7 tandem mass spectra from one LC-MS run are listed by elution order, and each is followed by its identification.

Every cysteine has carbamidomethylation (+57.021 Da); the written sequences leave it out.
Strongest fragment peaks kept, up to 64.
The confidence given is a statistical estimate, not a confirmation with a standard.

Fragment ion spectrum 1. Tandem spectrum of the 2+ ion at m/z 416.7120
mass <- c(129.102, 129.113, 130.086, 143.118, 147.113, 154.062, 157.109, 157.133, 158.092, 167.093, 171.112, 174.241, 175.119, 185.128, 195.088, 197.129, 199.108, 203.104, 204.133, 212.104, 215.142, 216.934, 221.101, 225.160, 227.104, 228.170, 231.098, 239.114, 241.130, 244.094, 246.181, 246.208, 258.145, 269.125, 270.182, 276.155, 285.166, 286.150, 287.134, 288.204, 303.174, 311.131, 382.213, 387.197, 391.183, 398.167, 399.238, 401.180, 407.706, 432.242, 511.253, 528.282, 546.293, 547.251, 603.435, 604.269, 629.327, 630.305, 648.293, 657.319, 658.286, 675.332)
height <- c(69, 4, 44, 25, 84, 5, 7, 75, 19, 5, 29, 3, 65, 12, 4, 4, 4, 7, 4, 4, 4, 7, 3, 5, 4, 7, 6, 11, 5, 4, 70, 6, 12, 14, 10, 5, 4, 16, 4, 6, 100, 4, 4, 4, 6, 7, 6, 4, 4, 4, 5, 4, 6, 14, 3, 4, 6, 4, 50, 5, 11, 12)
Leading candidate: ALTEDQR (85%)
Peak identities:
  303.17 y2
  157.13 a2
  175.12 y1
  648.29 y5
  158.09 y1-NH3
  286.15 y2-NH3
  547.25 y4
  185.13 b2
  157.11 y1-H2O
  129.11 R immonium
  285.17 y2-H2O
  407.71 precursor-H2O++
  401.18 y3-NH3

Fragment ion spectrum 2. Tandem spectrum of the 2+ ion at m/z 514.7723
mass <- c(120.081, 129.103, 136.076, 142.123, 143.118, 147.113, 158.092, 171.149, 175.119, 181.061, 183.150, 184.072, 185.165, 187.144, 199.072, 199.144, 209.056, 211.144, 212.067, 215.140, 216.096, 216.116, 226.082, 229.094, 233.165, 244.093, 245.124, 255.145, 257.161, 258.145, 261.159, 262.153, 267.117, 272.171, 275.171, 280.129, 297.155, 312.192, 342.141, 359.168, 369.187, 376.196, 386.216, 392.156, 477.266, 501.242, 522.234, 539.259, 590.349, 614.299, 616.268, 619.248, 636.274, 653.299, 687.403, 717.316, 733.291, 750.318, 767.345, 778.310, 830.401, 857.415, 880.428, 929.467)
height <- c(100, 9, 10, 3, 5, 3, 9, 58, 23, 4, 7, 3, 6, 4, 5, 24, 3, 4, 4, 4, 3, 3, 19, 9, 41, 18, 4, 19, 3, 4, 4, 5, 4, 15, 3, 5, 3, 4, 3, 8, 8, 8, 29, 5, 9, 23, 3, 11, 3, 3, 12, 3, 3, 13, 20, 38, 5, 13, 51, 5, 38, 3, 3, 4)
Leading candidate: VVITDDNPR (99%)
Peak identities:
  171.15 a2
  830.40 y7
  717.32 y6
  386.22 y3
  199.14 b2
  501.24 y4
  175.12 y1
  255.15 y2-NH3
  272.17 y2
  616.27 y5
  158.09 y1-NH3
  369.19 y3-NH3
  929.47 y8
Further peaks fit a co-eluting peptide: FINNYNSR, charge 2, m/z 514.25; its peaks: b2 261.16, y2 262.15, y3 376.20, y4 539.26, y5 653.30, y6 767.35, y7 880.43

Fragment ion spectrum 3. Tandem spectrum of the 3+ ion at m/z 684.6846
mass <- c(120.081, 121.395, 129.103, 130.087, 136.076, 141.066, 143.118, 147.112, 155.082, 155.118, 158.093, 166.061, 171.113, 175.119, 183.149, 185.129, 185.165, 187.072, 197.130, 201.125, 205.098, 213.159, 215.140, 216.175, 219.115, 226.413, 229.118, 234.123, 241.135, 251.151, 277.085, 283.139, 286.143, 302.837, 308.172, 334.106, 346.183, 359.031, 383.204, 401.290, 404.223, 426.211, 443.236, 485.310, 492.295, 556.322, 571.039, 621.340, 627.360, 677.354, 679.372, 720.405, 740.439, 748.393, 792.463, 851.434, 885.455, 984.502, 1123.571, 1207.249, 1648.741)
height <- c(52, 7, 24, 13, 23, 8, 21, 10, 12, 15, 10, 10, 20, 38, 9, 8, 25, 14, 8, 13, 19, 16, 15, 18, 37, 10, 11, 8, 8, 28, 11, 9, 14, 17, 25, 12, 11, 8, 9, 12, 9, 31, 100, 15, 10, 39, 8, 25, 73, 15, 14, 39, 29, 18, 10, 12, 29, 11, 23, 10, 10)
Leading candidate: IHGLAEVMQGEM[Oxidation]IALPGNR (90%) or IHGLAEVM[Oxidation]QGEMIALPGNR (10%)
The doubt is over which residue is modified.
Peak identities (best match):
  443.24 y4
  627.36 y6
  556.32 y5
  720.41 b7
  175.12 y1
  426.21 y4-NH3
  740.44 y7
  251.15 b2
  621.34 b6
  308.17 b3
  143.12 int(GL-CO)
  171.11 int(GL)
  187.07 int(GE)
  201.13 int(EV-CO)
  155.08 int(PG)
  334.11 int(GEM[Oxidation])
  851.43 b8
  346.18 y3
  229.12 int(EV)
  277.09 int(EM[Oxidation])
  492.30 b5
  158.09 y1-NH3
  185.13 int(LA)
Further peaks fit a co-eluting peptide: FGIVEGLM[Oxidation]TTVHATTATQR, charge 3, m/z 683.69; its peaks: b2 205.10, y3 404.22, y6 677.35, y7 748.39, y8 885.46

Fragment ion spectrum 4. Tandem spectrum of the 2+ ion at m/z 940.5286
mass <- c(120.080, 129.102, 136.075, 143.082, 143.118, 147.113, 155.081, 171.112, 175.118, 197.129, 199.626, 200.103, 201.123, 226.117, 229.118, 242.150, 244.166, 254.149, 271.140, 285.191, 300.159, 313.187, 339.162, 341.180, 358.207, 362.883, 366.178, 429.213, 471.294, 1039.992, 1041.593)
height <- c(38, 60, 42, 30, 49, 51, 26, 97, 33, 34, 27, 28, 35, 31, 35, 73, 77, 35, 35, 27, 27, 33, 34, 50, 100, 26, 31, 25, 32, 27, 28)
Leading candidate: VAAAQGVELGTGIELINPK (90%)
Peak identities:
  358.21 y3
  171.11 b2
  244.17 y2
  242.15 b3
  129.10 y1-H2O
  147.11 y1
  341.18 y3-NH3
  143.12 a2
  201.12 int(VE-CO)
  229.12 int(VE)
  271.14 int(AAQ)
  313.19 b4
  471.29 y4
  143.08 int(AA)
  1041.59 y10
  200.10 int(AQ)
  285.19 a4

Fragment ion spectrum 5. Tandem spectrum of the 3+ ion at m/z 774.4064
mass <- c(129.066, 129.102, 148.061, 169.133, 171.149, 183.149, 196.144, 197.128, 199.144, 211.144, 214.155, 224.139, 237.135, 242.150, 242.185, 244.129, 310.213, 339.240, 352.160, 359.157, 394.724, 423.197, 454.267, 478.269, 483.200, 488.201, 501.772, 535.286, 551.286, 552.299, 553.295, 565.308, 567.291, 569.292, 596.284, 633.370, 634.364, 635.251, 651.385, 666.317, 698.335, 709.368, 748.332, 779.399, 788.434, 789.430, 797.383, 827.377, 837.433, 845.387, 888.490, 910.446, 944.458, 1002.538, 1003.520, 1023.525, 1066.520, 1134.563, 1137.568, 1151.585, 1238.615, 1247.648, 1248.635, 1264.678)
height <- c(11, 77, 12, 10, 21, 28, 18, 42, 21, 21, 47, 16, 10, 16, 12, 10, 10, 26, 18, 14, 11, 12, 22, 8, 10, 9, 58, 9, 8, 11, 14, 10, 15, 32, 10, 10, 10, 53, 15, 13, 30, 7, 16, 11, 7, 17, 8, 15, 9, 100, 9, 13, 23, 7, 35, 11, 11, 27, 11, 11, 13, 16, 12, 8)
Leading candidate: QLINTVHVDMLIVPLKDDEE (90%)
Peak identities:
  845.39 y7
  501.77 b9-H2O++
  635.25 y5
  214.16 a2
  197.13 int(VP)
  1003.52 b9-NH3
  569.29 int(PLKDD)
  698.34 int(PLKDDE)
  183.15 int(PL-CO)
  1134.56 b10-NH3
  339.24 int(PLK)
  944.46 y8
  454.27 int(PLKD)
  211.14 int(PL)
  352.16 int(HVD)
  789.43 b7-NH3
  242.15 b2
  748.33 y6
  1247.65 b11-NH3
  224.14 b2-H2O
  827.38 y7-H2O
  651.39 b6-H2O
  567.29 b10-H2O++
  553.30 b5-NH3
  359.16 int(KDD)
  242.19 int(LK)
  423.20 y7++
  148.06 y1
  1151.59 b10
  394.72 b7-H2O++
  310.21 int(IVP)
  169.13 int(VP-CO)
  237.14 int(VH)
  483.20 int(HVDM)
  244.13 int(KD)
  888.49 b8-NH3
  488.20 int(KDDE)
  1264.68 b11
  788.43 b7-H2O
  1002.54 b9-H2O

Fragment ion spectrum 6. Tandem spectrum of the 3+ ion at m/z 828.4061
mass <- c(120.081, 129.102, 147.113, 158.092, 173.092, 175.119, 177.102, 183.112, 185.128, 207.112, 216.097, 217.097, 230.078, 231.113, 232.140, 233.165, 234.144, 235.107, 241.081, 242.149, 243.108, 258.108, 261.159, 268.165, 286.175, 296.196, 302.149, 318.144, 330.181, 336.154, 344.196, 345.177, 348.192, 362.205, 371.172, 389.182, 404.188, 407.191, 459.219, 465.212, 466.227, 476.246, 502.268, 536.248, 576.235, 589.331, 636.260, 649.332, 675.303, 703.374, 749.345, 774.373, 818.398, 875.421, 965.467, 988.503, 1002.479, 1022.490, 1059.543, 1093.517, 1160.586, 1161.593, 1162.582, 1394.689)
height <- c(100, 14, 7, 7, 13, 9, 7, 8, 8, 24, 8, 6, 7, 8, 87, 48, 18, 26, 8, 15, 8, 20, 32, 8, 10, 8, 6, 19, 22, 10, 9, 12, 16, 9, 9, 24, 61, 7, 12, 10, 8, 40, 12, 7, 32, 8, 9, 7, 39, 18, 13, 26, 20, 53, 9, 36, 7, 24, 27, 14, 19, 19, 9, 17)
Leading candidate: FSSQGEIVTALQEAGFDNINQSK (99%)
Peak identities:
  120.08 F immonium
  476.25 y4
  235.11 b2
  1022.49 y9
  207.11 a2
  818.40 y7
  258.11 int(EAG)
  234.14 y2
  703.37 y6
  129.10 y1-H2O
  1093.52 y10
  173.09 y3-NH3++
  749.35 b7
  345.18 y3-NH3
  459.22 y4-NH3
  286.18 int(TAL)
  636.26 b6
  344.20 y3-H2O
  965.47 y8
  362.21 y3
  268.17 int(TAL-H2O)
  589.33 y5
  147.11 y1
  1002.48 b10-H2O
  217.10 b2-H2O

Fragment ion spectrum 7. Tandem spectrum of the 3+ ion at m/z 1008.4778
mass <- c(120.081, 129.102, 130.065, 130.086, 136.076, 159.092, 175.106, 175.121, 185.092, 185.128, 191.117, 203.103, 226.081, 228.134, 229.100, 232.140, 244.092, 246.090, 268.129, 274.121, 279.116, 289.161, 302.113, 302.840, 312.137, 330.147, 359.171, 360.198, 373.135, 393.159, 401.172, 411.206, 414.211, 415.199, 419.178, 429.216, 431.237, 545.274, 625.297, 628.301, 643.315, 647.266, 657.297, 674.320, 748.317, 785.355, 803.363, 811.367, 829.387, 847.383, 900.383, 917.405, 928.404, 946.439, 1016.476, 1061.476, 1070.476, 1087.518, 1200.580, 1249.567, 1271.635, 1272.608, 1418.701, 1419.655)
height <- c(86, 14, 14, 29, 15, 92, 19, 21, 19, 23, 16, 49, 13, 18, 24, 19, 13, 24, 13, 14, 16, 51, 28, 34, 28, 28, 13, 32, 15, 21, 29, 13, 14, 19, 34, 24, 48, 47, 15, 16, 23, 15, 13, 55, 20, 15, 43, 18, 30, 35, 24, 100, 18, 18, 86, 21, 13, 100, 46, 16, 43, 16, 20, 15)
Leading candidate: TTTDPMTVVDWINMFALAVNEENAAGGR (99%)
Peak identities:
  917.41 y9
  1087.52 y11
  159.09 W immonium
  120.08 F immonium
  1016.48 y10
  674.32 y7
  289.16 y3
  203.10 b2
  431.24 y5
  545.27 y6
  1200.58 y12
  803.36 y8
  1271.64 y13
  847.38 b8
  419.18 b4
  360.20 y4
  829.39 b8-H2O
  401.17 b4-H2O
  330.15 int(PMT)
  302.11 int(DW)
  312.14 int(PMT-H2O)
  900.38 y9-NH3
  229.10 int(PM)
  429.22 int(PMTV)
  246.09 int(NM)
  643.32 int(PMTVVD)
  185.13 int(AL)
  175.12 y1
  393.16 int(NMF)
  1061.48 b10
  748.32 b7
  1418.70 y14
  415.20 int(DWI)
  232.14 y2
  185.09 b2-H2O
  175.11 a2
  946.44 b9
  228.13 int(IN)
  279.12 int(MF)
  785.36 y8-H2O
  373.14 int(NEE)
  647.27 b6
  414.21 y5-NH3
  1070.48 y11-NH3
  244.09 int(NE)
  359.17 int(INM)
  226.08 int(NE-H2O)
  657.30 y7-NH3

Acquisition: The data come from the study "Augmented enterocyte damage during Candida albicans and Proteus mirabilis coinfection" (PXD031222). Species listed for the study: Candida albicans and Proteus mirabilis HI4320. Recorded for this sample: strain: HI4320; medium: KBM cell culture medium; treatment: none (unconditioned medium); time: 5 h. Proteolytic enzyme: trypsin. Spectra were acquired on Q Exactive HF.